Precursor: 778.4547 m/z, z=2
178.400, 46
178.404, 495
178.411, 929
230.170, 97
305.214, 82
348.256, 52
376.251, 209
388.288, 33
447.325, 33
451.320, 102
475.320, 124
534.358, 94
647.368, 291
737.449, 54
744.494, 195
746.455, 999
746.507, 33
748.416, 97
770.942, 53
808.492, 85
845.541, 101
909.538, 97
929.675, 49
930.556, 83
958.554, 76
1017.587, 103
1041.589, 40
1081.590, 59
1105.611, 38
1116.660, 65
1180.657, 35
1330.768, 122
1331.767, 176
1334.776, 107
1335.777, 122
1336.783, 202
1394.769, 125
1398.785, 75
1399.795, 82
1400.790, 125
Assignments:
y1	451.320
y4	808.492
y5	909.538
y7	1081.590
y8	1180.657
b1	376.251
b2	475.320
b4	647.368
b5	748.416
b7	958.554
y2-64	534.358
y4-64	744.494
y5-64	845.541
y7-64	1017.587
y8-64	1116.660
b8-64	1041.589
a1	348.256
a2	447.325
a7	930.556
prec-64(2+)	746.455
cleaved tag	305.214
Possible sequences:
  (tmtpro)-AVGDTPIM(ox)K(tmtpro) (0.99)
Mods: a TMTpro tag on the N-terminus, oxidation on M8 and a TMTpro tag on K9
Theoretical neutral mass: 1554.8937 Da
Error: +0.8 ppm
Cleavages seen: 6 of 8
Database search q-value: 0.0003
Protein match: Ubiquitin-like protein ATG12 (ATG12, O94817)
Precursor neutral mass: 1554.895 Da
Residues whose order the peaks leave open: G3-D4, P6-I7

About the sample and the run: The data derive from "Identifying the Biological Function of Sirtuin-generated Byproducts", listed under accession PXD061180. Sample source (organism): Homo sapiens. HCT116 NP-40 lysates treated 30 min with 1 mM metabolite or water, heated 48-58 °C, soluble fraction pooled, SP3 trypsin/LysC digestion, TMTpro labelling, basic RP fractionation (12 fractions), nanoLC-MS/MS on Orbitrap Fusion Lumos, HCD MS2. Conditions of this sample: strain: HCT116; material: cell lysate; extract: soluble fraction after 48-58 °C heat gradient; multiplexed treatments: water control, O-acetyl-ADP-ribose, ADP-ribose, nicotinamide, NAD, AMP (1 mM each). Proteins were subjected to digestion with trypsin. How were the spectra acquired? On Orbitrap Fusion Lumos, using HCD.